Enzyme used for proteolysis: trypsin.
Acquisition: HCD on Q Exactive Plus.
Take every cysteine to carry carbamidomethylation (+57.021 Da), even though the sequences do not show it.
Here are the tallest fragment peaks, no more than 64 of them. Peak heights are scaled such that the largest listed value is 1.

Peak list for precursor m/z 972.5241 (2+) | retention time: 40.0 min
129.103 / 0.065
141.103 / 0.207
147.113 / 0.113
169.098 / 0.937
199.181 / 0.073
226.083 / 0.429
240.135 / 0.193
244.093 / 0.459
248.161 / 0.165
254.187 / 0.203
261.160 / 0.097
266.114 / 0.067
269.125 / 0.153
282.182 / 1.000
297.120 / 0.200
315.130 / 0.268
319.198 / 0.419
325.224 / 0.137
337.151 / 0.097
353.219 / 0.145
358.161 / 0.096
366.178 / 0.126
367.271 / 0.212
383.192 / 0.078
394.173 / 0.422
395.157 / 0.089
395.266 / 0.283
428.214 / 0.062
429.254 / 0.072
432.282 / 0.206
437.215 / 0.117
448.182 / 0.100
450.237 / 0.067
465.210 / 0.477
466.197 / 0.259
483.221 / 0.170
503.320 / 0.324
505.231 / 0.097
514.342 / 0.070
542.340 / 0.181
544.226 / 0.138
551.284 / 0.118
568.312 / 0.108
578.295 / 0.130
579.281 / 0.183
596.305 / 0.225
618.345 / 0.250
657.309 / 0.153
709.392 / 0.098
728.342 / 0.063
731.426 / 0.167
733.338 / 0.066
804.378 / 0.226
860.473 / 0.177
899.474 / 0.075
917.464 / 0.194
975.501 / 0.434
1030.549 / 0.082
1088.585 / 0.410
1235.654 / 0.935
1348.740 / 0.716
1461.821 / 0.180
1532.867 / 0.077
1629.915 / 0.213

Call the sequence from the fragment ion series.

Precursor m/z = 972.5241, charge = 2+, neutral mass = 1943.034 Da.

With water plus a proton (19.018) as the starting point, the y ladder from the C-terminus reads:
y1 147.113: +128.095 = K
y2 248.161: +101.048 = T
y3 319.198: +71.037 = A
y4 432.282: +113.084 = L/I
y5 503.320: +71.038 = A
y6 618.345: +115.025 = D
y7 731.426: +113.081 = L/I
y8 860.473: +129.047 = E
y9 975.501: +115.028 = D
y10 1088.585: +113.084 = L/I
y11 1235.654: +147.069 = F
y12 1348.740: +113.086 = L/I
y13 1461.821: +113.081 = L/I
y14 1532.867: +71.046 = A
y15 1629.915: +97.048 = P
Final y -> MH+: 314.13 = maybe Q + W; order not shown

b series, read from the N-terminus, beginning at a proton (1.007):
b2 244.093: +243.086 = maybe D + Q, or E + N, or G + W; order not shown
b3 315.130: +71.037 = A
b5 483.221: +168.091 = maybe A + P; order not shown
b6 596.305: +113.084 = L/I
b7 709.392: +113.087 = L/I

Partial sequence: [243.086]APALLFLDELDALATK. L stands for leucine or isoleucine, which have the same mass.

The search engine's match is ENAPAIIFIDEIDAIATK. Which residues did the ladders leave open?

The gap of 243.086 is EN, calculated 243.086.
Peptide mass: 1943.025 Da (calculated).

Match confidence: 0.99
Peak identities: 129.103 is y1-H2O | 141.103 is internal AP-CO | 147.113 is y1 | 169.098 is internal AP | 226.083 is b2-H2O | 240.135 is internal APA | 244.093 is b2 | 248.161 is y2 | 261.160 is internal IF | 282.182 is internal PAI | 297.120 is b3-H2O | 315.130 is b3 | 319.198 is y3 | 353.219 is internal APAI | 358.161 is internal IDE | 394.173 is b4-H2O | 395.157 is b4-NH3 | 395.266 is internal PAII | 432.282 is y4 | 465.210 is b5-H2O | 466.197 is b5-NH3 | 483.221 is b5 | 503.320 is y5 | 505.231 is internal FIDE | 568.312 is a6 | 578.295 is b6-H2O | 579.281 is b6-NH3 | 596.305 is b6 | 618.345 is y6 | 709.392 is b7 | 731.426 is y7 | 860.473 is y8 | 975.501 is y9 | 1088.585 is y10 | 1235.654 is y11 | 1348.740 is y12 | 1461.821 is y13 | 1532.867 is y14 | 1629.915 is y15